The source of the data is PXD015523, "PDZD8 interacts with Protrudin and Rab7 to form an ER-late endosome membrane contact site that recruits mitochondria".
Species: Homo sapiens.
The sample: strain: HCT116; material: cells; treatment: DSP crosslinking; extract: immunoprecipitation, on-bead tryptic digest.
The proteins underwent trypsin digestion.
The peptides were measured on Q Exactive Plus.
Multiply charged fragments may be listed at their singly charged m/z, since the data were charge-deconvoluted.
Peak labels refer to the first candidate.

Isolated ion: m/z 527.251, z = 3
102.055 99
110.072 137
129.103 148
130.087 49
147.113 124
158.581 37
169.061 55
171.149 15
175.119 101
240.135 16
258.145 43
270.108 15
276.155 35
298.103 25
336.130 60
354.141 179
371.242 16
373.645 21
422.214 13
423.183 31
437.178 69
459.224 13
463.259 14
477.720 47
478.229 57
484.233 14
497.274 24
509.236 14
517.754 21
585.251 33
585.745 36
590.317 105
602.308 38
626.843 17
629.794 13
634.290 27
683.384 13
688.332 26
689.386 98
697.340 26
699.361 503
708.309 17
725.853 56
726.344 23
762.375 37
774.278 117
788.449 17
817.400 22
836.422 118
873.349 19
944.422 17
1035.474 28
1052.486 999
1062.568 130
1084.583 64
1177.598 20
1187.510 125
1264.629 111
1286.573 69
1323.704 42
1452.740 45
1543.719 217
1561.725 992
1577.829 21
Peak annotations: 147.11 [y1], 276.16 [y2], 590.32 [y5], 689.39 [y6], 788.45 [y7], 463.26 [y8^2], 1062.57 [y9], 1177.60 [y10], 1264.63 [y11], 422.21 [y11^3], 697.34 [y12^2], 725.85 [y13^2], 484.23 [y13^3], 129.10 [y1-18], 130.09 [y1-17], 258.15 [y2-18], 688.33 [y12-18^2], 169.06 [b2-18], 298.10 [b3-18], 774.28 [b7-18], 873.35 [b8-18], 437.18 [b8-18^2], 1187.51 [b11-18], 1286.57 [b12-18], 708.31 [b13-18^2], 102.06 [a1], 110.07 [immonium H]
Interpretation: EGESDHHVVTNVEK (0.99)
Chemical formula: C65H102N20O26
Calculated mass: 1578.7274 Da
Intensity explained: 31%
Bond coverage: 11 of 13
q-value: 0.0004
Order not fixed by the main ion series: T10-V12